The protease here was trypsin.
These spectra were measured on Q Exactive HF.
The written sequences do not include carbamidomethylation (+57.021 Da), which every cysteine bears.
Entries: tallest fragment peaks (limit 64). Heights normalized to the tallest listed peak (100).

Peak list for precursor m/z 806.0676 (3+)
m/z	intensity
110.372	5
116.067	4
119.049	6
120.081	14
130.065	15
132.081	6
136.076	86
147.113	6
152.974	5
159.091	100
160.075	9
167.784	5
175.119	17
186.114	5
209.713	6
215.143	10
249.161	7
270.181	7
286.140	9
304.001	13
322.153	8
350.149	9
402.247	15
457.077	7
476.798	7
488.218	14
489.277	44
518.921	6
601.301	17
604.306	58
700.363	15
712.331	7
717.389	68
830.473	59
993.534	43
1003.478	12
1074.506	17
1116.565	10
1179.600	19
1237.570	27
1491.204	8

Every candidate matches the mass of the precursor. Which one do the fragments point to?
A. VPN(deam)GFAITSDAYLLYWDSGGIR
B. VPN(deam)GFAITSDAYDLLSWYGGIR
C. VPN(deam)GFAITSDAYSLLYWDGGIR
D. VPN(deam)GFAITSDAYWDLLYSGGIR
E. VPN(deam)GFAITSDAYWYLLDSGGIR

(E)

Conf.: fairly high
Peak labels: 175.119 y1 | 402.247 y4 | 489.277 y5 | 604.306 y6 | 717.389 y7 | 830.473 y8 | 993.534 y9 | 1179.600 y10 | 700.363 b7 | 1003.478 b10 | 1074.506 b11 | 1237.570 b12 | 322.153 int YW-CO | 350.149 int YW | 601.301 int PN(deam)GFAI | 120.081 Imm-F | 136.076 Imm-Y | 159.091 Imm-W